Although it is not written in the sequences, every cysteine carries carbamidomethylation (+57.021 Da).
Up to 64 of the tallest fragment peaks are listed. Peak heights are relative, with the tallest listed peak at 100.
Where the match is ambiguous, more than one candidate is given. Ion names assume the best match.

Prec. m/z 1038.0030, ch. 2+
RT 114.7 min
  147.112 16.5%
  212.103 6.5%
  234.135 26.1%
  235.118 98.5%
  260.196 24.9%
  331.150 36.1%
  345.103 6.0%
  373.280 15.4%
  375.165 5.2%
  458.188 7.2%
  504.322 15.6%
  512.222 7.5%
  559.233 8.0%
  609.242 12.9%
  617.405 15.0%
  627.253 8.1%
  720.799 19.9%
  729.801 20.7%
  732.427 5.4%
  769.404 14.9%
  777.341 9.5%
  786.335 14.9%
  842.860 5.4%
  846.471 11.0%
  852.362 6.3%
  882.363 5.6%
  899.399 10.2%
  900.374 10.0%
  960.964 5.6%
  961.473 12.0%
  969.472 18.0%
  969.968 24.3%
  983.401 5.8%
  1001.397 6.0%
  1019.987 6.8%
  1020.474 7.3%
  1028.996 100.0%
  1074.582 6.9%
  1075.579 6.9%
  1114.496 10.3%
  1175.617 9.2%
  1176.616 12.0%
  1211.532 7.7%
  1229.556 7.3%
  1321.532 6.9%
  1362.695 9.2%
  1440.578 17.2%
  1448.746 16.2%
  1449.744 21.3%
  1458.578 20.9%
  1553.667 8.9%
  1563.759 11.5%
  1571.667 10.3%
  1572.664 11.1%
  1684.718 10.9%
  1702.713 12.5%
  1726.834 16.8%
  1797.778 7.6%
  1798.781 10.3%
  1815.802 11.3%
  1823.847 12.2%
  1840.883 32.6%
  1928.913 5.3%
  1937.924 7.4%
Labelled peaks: {"147.112": "y1", "212.103": "PN internal", "235.118": "b2", "260.196": "y2", "331.150": "b3-H2O", "345.103": "DND internal", "373.280": "y3", "375.165": "PNY internal", "458.188": "LDND internal", "504.322": "y4", "512.222": "b4", "609.242": "b5-H2O", "617.405": "y5", "627.253": "b5", "720.799": "b12-H2O^2+", "729.801": "b12^2+", "732.427": "y6", "777.341": "b13-H2O^2+", "786.335": "b13^2+", "842.860": "b14-H2O^2+", "846.471": "y7", "882.363": "b7-H2O", "899.399": "b15-H2O^2+", "900.374": "b7", "960.964": "y16-NH3^2+", "961.473": "y16-NH3^2+ 13C", "969.472": "y16^2+", "969.968": "y16^2+ 13C", "983.401": "b8-H2O", "1001.397": "b8", "1028.996": "precursor-H2O^2+", "1074.582": "y9", "1075.579": "y9 13C", "1114.496": "b9", "1175.617": "y10", "1176.616": "y10 13C", "1211.532": "b10-H2O", "1440.578": "b12-H2O", "1448.746": "y12", "1449.744": "y12 13C", "1458.578": "b12", "1553.667": "b13-H2O", "1563.759": "y13", "1571.667": "b13", "1572.664": "b13 13C", "1684.718": "b14-H2O", "1702.713": "b14", "1726.834": "y14", "1797.778": "b15-H2O", "1798.781": "b15-NH3", "1815.802": "b15", "1823.847": "y15-NH3", "1840.883": "y15", "1928.913": "b16", "1937.924": "y16"}
Rank 1: HPNYN(+0.98)SWTLDNDIMLIK (0.99)
Mods: deamidation on N5
Calculated mass: 2073.9830 Da
Cleavages seen: 15 of 16
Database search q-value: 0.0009
Protein: Anionic trypsin-2 (Prss2, P07146)
Neutral mass: 2073.991 Da

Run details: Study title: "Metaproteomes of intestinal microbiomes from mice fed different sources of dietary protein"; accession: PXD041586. The sample: strain: C57BL/6J; material: feces; treatment: 20% casein protein diet. The protein sample was treated with trypsin for digestion. Fragment spectra were generated by HCD and measured on Q Exactive HF.